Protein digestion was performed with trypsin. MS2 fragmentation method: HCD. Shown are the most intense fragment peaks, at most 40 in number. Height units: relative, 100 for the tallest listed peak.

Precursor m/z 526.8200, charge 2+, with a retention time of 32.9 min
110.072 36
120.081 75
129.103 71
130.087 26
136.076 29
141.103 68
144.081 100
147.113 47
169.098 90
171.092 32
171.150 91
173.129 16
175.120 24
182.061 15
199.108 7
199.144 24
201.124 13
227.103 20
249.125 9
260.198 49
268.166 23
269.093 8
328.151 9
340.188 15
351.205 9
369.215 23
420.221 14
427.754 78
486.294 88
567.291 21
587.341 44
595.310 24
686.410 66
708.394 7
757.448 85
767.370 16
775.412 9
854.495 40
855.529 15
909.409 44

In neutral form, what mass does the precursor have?
It is 1051.625 Da, since (m/z − 1.00728) × 2 gives that value.

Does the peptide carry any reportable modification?
No modification to report.

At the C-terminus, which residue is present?
K, that is, lysine.

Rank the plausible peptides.
VVPAVTPEIK
Conf.: very high, 99%

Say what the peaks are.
{"147.113": "y1", "260.198": "y2", "486.294": "y4", "587.341": "y5", "686.410": "y6", "757.448": "y7", "854.495": "y8", "427.754": "y8++", "199.144": "b2", "129.103": "y1-H2O", "130.087": "y1-NH3", "171.150": "a2", "141.103": "internal PA-CO", "169.098": "internal PA", "173.129": "internal VT-CO", "199.108": "internal TP", "201.124": "internal VT", "227.103": "internal PE", "268.166": "internal VPA", "328.151": "internal TPE", "340.188": "internal PEI", "369.215": "internal PAVT", "595.310": "internal PAVTPE"}

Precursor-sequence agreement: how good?
The calculated m/z comes out at 526.8211, for an error of -2.2 ppm.

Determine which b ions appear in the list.
b2.

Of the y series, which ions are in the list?
y1, y2, y4, y5, y6, y7 and y8.